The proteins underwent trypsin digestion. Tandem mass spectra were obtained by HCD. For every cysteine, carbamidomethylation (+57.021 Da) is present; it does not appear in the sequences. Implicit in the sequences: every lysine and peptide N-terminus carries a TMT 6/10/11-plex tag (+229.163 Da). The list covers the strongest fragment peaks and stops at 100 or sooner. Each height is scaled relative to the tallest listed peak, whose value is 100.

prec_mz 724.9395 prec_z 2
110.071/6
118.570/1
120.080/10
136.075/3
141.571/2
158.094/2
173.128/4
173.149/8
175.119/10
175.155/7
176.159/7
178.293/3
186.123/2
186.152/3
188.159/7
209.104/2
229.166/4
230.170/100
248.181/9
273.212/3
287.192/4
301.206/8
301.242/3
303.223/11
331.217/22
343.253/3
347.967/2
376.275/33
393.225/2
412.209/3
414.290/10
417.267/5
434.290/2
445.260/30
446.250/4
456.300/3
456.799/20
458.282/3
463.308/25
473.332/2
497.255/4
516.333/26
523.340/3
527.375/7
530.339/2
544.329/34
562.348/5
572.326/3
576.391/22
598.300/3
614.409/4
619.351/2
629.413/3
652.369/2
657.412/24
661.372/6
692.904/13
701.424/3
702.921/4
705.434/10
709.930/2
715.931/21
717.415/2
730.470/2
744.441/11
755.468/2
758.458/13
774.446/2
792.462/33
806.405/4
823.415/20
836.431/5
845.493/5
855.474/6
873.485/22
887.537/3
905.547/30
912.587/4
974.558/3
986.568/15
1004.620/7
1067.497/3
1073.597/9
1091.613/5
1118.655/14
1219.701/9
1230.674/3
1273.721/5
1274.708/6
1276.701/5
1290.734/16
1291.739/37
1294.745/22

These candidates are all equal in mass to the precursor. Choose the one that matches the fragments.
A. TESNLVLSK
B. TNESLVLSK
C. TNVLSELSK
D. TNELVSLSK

C, which is TNVLSELSK.

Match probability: 99%
Assignments:
y1: 376.275
y2: 463.308
y3: 576.391
y4: 705.434
y5: 792.462
y6: 905.547
y7: 1004.620
y8: 1118.655
b1: 331.217
b2: 445.260
b3: 544.329
b4: 657.412
b5: 744.441
b6: 873.485
b7: 986.568
b8: 1073.597
y5-H2O: 774.446
y6-H2O: 887.537
b6-H2O: 855.474
a1: 303.223
a2: 417.267
a3: 516.333
a4: 629.413
a6: 845.493
p-H2O++: 715.931
tag ion: 230.170